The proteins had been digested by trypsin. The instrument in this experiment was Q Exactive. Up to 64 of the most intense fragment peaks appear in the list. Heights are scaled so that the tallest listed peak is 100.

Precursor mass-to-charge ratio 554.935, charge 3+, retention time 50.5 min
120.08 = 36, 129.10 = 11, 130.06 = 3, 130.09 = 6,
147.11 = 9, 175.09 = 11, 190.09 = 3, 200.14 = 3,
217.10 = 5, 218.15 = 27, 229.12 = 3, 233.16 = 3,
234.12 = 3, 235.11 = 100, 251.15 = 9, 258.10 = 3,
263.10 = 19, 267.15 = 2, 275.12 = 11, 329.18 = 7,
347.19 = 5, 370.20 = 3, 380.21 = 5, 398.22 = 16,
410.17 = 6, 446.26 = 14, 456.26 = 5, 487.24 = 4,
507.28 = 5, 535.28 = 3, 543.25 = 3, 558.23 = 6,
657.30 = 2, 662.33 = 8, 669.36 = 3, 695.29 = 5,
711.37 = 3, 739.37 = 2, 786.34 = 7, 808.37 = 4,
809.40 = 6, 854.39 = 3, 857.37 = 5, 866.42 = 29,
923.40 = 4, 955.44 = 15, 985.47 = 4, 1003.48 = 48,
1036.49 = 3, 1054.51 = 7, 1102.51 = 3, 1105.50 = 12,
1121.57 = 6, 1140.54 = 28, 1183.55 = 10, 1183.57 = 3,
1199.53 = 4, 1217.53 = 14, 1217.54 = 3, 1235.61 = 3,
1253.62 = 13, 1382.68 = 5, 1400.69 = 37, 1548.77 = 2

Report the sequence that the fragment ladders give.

The neutral mass of the precursor (m/z 554.935, 3+) is 1661.783 Da.

Starting from water plus a proton (19.018), the y series reads from the C-terminus:
y1 147.11: +128.09 = K
y2 218.15: +71.04 = A
y3 347.19: +129.04 = E
y4 446.26: +99.07 = V
y6 662.33: +216.07 = a gap (could be D + T, or E + S, in either order)
y7 809.40: +147.07 = F
y8 866.42: +57.02 = G
y9 1003.48: +137.06 = H
y10 1140.54: +137.06 = H
y11 1253.62: +113.08 = L/I
y12 1400.69: +147.07 = F
What is left from the last y ion to MH+: 262.10 = a gap (could be D + F, or M + M, in either order)

Reading from the N-terminal end, the b series starts at a proton (1.007):
b2 263.10: +262.09 = a gap (could be D + F, or M + M, in either order)
b3 410.17: +147.07 = F
b(n) 854.39: +444.22 = a stretch that the mass alone does not identify
b(n) 1102.51: +248.12 = a gap (could be F + T, in either order)
b(n) 1217.54: +115.03 = D

b 1102.51 plus y 662.33 differs from the neutral mass plus two protons by 101.04 = T

These singly charged ions give only part of the sequence: (262.09 Da)FLHHGFTDVEAK. I and L are not distinguished.

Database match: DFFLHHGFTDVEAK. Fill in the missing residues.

262.09: DF, 262.095 by calculation
The whole peptide comes to 1661.784 Da, against 1661.783 measured.

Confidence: confident
What each peak is: {"147.11": "y1", "218.15": "y2", "347.19": "y3", "446.26": "y4", "662.33": "y6", "809.40": "y7", "866.42": "y8", "1003.48": "y9", "1140.54": "y10", "1253.62": "y11", "1400.69": "y12", "263.10": "b2", "410.17": "b3", "854.39": "b7", "1102.51": "b9", "1217.54": "b10", "129.10": "y1-H2O", "130.09": "y1-NH3", "200.14": "y2-H2O", "329.18": "y3-H2O", "985.47": "y9-H2O", "1235.61": "y11-H2O", "1382.68": "y12-H2O", "1199.53": "b10-H2O", "235.11": "a2", "229.12": "internal-VE", "251.15": "internal-LH", "275.12": "internal-HH", "398.22": "internal-FLH", "535.28": "internal-FLHH", "120.08": "imm. F"}